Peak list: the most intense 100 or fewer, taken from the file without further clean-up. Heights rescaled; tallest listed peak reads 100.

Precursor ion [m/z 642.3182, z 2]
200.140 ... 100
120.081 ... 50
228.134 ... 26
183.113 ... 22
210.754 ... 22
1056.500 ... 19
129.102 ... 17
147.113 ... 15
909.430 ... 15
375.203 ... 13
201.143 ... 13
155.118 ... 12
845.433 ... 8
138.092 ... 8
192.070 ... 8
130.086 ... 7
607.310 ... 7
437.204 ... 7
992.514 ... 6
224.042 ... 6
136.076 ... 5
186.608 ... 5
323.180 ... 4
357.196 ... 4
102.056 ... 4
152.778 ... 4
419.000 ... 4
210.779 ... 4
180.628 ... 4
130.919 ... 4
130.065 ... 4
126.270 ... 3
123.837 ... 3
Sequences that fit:
1. NLFSSQGIM(+15.99)E(+14.02)K [strong, 90%]
Mods: oxidation on M9 and methylation on E10; Formula: C55H90N14O19S; Calculated monoisotopic mass: 1282.6227 Da; Intensity explained: 70%; Protein's organism: Bacillus subtilis; Order not shown by the fragments: N1-L2, S4-Q6, G7-I8, M9-E10
Peak identities: {"200.140": "a2", "120.081": "imm F", "228.134": "b2", "1056.500": "y9", "129.102": "y1-18", "147.113": "y1", "909.430": "y8", "375.203": "b3", "201.143": "a2 iso1", "845.433": "y8-64", "130.086": "y1-17", "607.310": "y5", "437.204": "y3", "357.196": "b3-18"}

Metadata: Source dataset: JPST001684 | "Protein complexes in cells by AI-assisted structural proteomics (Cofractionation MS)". Sample from Bacillus subtilis subsp. subtilis str. 168. The study maps protein–protein interactions in Bacillus subtilis by combining in-cell crosslinking MS, co-fractionation MS and AlphaFold-Multimer structure prediction. In this co-fractionation dataset, lysates of cells crosslinked in vivo with DSSO and of untreated cells (three replicates each) were separated by size exclusion chromatography and fractions analysed by label-free LC-MS/MS to compare co-elution profiles. Experimental condition: strain: 168. enzyme=trypsin. Mass spectrometer: Q Exactive.